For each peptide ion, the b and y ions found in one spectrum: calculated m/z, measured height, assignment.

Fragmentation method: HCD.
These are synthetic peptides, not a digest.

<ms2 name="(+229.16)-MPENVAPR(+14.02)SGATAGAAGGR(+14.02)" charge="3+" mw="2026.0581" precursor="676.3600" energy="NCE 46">
<peak_mz>189.135 246.156 303.178 361.211 374.215 445.252 458.263 502.273 569.816 573.310 578.813 587.306 614.331 663.865 674.358 701.349 720.887 727.885 745.395 763.403 785.408 791.914 800.417 802.417 827.433 833.935 871.455 889.449 891.462 968.507</peak_mz>
<relInt>460 40 60 999 80 70 20 190 30 160 40 400 40 20 150 829 60 30 70 20 30 80 190 220 50 110 180 320 20 50</relInt>
<label>"y1" "y2" "y3" "b1" "y4" "y5" "b2" "y6" "b8^2+" "y7" "y13^2+" "b3" "y14^2+" "y15^2+" "y8" "b4" "y16^2+" "b12^2+" "y9" "b13^2+" "y17^2+" "b14^2+" "b5" "y10" "b15^2+" "y18^2+" "b6" "y11" "b17^2+" "b7"</label>
</ms2>

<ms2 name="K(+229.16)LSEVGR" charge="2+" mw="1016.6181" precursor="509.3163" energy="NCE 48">
<peak_mz>175.119 232.140 331.209 471.349 547.283 558.381 687.424</peak_mz>
<relInt>999 50 140 90 40 60 60</relInt>
<label>"y1" "y2" "y3" "b2" "y5" "b3" "b4"</label>
</ms2>

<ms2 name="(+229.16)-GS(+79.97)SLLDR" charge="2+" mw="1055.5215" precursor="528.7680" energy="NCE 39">
<peak_mz>175.119 287.192 290.146 403.230 454.190 516.314 541.222 603.346 654.306 767.390 882.417</peak_mz>
<relInt>999 90 80 70 20 30 30 90 50 20 20</relInt>
<label>"y1" "b1" "y2" "y3" "b2" "y4" "b3" "y5" "b4" "b5" "b6"</label>
</ms2>

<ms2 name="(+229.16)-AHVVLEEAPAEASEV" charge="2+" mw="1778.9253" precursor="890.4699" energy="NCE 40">
<peak_mz>118.086 247.129 301.207 334.161 438.266 504.290 537.335 539.808 588.335 636.403 702.330 749.487 878.530 1007.572 1078.609</peak_mz>
<relInt>20 20 190 20 859 400 999 180 30 979 20 410 380 450 260</relInt>
<label>"y1" "y2" "b1" "y3" "b2" "b7^2+" "b3" "b8^2+" "b9^2+" "b4" "y7" "b5" "b6" "b7" "b8"</label>
</ms2>